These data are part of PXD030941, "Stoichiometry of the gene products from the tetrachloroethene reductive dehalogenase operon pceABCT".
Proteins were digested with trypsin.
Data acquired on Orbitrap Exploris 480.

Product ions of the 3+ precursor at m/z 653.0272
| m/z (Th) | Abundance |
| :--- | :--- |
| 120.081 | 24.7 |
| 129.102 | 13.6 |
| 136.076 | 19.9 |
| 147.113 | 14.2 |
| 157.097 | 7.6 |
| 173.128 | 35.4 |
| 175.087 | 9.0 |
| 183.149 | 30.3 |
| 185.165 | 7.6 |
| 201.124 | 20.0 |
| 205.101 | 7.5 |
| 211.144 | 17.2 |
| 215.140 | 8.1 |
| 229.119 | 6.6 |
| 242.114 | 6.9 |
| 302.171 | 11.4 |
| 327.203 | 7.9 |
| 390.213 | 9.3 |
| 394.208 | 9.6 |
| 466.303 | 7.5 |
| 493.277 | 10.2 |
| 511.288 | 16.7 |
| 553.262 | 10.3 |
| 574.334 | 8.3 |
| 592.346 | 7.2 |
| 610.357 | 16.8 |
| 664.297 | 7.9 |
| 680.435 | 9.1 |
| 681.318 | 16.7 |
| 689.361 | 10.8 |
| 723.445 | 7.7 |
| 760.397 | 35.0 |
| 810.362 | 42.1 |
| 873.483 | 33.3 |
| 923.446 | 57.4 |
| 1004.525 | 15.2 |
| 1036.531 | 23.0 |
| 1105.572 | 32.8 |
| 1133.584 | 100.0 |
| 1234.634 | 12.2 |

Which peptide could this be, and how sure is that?
SGPIGVVITPLLEQNYEK
Confidence: very strong, 99%

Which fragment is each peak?
129.102 y1-H2O; 136.076 imm Y; 147.113 y1; 157.097 internal GV; 183.149 internal PI-CO; 211.144 internal PI; 215.140 internal IT; 242.114 b3; 394.208 b5-H2O; 466.303 internal PIGVV; 493.277 b6-H2O; 511.288 b6; 553.262 y4; 592.346 b7-H2O; 610.357 b7; 664.297 y5-NH3; 681.318 y5; 723.445 b8; 810.362 y6; 923.446 y7; 1036.531 y8; 1133.584 y9; 1234.634 y10